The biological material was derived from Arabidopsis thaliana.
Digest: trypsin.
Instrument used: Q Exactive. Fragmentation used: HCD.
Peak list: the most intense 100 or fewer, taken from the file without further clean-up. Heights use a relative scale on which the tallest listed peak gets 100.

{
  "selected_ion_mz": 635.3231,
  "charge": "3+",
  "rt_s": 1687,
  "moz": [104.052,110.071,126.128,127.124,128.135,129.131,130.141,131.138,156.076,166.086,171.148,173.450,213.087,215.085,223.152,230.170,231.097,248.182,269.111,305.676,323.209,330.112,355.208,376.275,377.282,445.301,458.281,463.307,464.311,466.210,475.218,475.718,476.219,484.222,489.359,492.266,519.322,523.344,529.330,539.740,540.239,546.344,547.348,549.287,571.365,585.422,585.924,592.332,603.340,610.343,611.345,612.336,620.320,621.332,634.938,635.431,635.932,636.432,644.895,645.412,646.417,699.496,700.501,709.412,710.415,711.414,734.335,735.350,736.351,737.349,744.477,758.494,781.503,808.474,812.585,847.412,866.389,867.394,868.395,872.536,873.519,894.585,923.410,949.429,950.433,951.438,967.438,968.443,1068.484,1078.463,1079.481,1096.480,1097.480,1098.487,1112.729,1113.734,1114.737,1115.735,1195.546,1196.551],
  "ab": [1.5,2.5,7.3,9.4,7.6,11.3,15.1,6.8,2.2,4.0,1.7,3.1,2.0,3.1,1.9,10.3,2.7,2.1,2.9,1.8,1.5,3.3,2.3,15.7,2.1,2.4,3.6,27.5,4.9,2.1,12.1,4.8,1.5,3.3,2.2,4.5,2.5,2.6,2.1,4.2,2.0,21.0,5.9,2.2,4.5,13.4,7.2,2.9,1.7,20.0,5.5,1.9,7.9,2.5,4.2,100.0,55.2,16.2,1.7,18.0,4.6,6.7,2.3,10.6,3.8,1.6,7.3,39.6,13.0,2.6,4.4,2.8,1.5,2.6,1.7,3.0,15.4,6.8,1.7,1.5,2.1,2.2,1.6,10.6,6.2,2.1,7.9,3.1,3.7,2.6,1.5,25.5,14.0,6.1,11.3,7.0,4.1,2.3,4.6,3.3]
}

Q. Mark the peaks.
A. 376.275 y1 +K(+229.16), 463.307 y2 +S, 610.343 y3 +M(+15.99), 305.676 y3++, 709.412 y4 +V, 355.208 y4++, 808.474 y5 +V, 492.266 b2 +(+229.16)-FD, 549.287 b3 +G, 620.320 b4 +A, 735.350 b5 +D, 866.389 b6 +M, 967.438 b7 +T, 1096.480 b8 +E, 1195.546 b9 +V, 445.301 y2-H2O, 223.152 y2-H2O++, 546.344 y3-CH4SO, 592.332 y3-H2O, 645.412 y4-CH4SO, 323.209 y4-CH4SO++, 744.477 y5-CH4SO, 873.519 y6-CH4SO, 949.429 b7-H2O, 1078.463 b8-H2O, 1068.484 a8, 213.087 int. TE-H2O, 231.097 int. TE, 475.218 int. EVVM(+15.99), 104.052 imm. M, 230.170 cleaved tag, 126.128 reporter ion, 127.124 reporter ion, 128.135 reporter ion, 129.131 reporter ion, 130.141 reporter ion, 131.138 reporter ion, 377.282 y1 iso1, 464.311 y2 iso1, 476.219 int. EVVM(+15.99) iso1, 547.348 y3-CH4SO iso1, 611.345 y3 iso1, 646.417 y4-CH4SO iso1, 710.415 y4 iso1, 711.414 y4 iso2, 736.351 b5 iso1, 737.349 b5 iso2, 867.394 b6 iso1, 868.395 b6 iso2, 950.433 b7-H2O iso1, 951.438 b7-H2O iso2, 968.443 b7 iso1, 1097.480 b8 iso1, 1098.487 b8 iso2, 1196.551 b9 iso1

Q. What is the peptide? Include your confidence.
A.
1. (+229.16)-FDGADMTEVVM(+15.99)SK(+229.16) 99%

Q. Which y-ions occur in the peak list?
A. y1, y2, y3, y4 and y5.

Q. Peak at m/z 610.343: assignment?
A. The peak at m/z 610.343 is y3: the last 3 residues (MSK), charge 1+.

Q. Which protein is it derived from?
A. Thylakoid lumenal 17.4 kDa protein, chloroplastic (TL17, P81760), residues 141 to 153 (shared; other genes: 3).

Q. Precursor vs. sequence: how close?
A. Theoretical m/z 635.3230; mass error +0.1 ppm.